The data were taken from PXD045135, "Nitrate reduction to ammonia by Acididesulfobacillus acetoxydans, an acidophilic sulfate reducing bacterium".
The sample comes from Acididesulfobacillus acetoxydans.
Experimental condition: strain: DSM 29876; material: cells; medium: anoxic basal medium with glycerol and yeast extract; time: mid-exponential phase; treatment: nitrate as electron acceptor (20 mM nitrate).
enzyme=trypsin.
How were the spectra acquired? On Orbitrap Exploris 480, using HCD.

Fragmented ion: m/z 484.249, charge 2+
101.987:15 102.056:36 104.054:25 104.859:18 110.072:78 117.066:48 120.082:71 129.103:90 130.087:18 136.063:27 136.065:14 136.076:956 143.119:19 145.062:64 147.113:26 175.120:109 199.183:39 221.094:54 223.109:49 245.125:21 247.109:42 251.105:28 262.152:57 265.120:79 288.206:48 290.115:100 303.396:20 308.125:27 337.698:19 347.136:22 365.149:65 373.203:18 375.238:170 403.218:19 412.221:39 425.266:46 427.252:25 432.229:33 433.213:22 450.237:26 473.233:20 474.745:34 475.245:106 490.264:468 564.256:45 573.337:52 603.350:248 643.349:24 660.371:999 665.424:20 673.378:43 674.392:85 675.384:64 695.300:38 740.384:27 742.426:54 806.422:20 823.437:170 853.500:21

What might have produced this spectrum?
GSYGIDISR 99%

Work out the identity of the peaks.
117.066 = a(2) | 136.076 = imm Y | 145.062 = b(2) | 175.120 = y(1) | 221.094 = internal YG | 223.109 = internal SY-CO | 245.125 = y(2)-NH3 | 251.105 = internal SY | 262.152 = y(2) | 290.115 = b(3)-H2O | 308.125 = b(3) | 347.136 = b(4)-H2O | 365.149 = b(4) | 375.238 = y(3) | 403.218 = y(7)-H2O++ | 412.221 = y(7)++ | 473.233 = y(4)-NH3 | 475.245 = parent-H2O++ | 490.264 = y(4) | 603.350 = y(5) | 643.349 = y(6)-NH3 | 660.371 = y(6) | 823.437 = y(7)

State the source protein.
Nucleoside diphosphate kinase (ndk, A0A8S0X3A2), residues 103 to 111.